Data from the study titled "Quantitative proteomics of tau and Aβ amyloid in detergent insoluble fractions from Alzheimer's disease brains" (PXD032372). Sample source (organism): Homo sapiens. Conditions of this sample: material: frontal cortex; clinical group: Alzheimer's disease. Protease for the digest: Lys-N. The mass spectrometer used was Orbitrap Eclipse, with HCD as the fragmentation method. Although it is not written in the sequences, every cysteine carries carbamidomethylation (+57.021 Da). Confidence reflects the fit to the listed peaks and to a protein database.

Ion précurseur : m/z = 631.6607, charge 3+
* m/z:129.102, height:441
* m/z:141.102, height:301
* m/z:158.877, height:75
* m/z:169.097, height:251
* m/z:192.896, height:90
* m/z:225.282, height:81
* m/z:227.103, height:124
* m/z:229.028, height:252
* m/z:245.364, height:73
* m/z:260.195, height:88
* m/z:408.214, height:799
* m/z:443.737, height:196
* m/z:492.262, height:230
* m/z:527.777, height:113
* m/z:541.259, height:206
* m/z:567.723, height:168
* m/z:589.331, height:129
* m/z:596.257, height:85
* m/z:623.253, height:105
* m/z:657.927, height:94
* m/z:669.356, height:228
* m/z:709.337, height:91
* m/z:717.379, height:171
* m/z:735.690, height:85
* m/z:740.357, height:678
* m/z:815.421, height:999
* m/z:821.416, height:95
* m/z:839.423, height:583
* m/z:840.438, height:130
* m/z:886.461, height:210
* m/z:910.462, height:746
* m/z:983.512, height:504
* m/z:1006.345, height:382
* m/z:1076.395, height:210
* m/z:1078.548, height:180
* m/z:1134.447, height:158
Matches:
1. KAEAGPEGVAPAPEGEKKQ - 90%
Molecular formula: C81H133N23O29 | Calculated mass: 1891.9640 Da | Precursor mass error: -1.9 ppm | Share of listed intensity explained: 70% | Cleavages seen: 6 of 18 | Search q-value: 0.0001 | Stretches of unproven order: K1-G8, P13-E14, G15-Q19
Fragment assignments: 141.102 internal AP-CO; 169.097 internal AP; 227.103 internal PE; 408.214 y7(2+); 443.737 y8(2+); 492.262 y9(2+); 527.777 y10(2+); 541.259 internal PEGEK; 589.331 y5; 669.356 internal PEGEKK; 740.357 b8; 815.421 y7; 821.416 b9-H2O; 839.423 b9; 886.461 y8; 910.462 b10; 983.512 y9; 1078.548 b12